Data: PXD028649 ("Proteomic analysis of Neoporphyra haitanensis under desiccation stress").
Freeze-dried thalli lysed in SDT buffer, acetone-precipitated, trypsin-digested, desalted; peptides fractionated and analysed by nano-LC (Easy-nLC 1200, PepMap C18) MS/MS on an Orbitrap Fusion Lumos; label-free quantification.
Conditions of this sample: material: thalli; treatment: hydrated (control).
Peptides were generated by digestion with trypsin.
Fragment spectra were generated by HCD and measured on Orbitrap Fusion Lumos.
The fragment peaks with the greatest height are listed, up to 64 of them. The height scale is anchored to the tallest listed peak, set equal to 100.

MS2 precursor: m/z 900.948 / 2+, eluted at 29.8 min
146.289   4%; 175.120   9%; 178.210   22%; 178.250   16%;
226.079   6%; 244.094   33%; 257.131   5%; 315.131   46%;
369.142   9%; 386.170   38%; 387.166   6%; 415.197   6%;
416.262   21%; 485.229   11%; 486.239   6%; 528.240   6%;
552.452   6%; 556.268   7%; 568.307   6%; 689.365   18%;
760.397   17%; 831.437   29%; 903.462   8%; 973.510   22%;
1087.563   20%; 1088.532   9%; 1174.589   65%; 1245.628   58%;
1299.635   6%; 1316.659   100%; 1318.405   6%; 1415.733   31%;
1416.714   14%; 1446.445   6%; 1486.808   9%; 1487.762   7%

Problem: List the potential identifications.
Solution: {"DQAAVAASNAAAAASDAAVR": "99%"}

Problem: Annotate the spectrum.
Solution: [(175.120, "y1"), (416.262, "y4"), (689.365, "y7"), (760.397, "y8"), (831.437, "y9"), (973.510, "y11"), (1087.563, "y12"), (1174.589, "y13"), (1245.628, "y14"), (1316.659, "y15"), (1415.733, "y16"), (244.094, "b2"), (315.131, "b3"), (386.170, "b4"), (556.268, "b6"), (1299.635, "y15-NH3"), (226.079, "b2-H2O"), (369.142, "b4-NH3")]

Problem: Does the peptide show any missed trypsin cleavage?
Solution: No site was missed.

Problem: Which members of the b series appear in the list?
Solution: b2, b3, b4 and b6.

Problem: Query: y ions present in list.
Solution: y1, y4, y7, y8, y9, y11, y12, y13, y14, y15 and y16.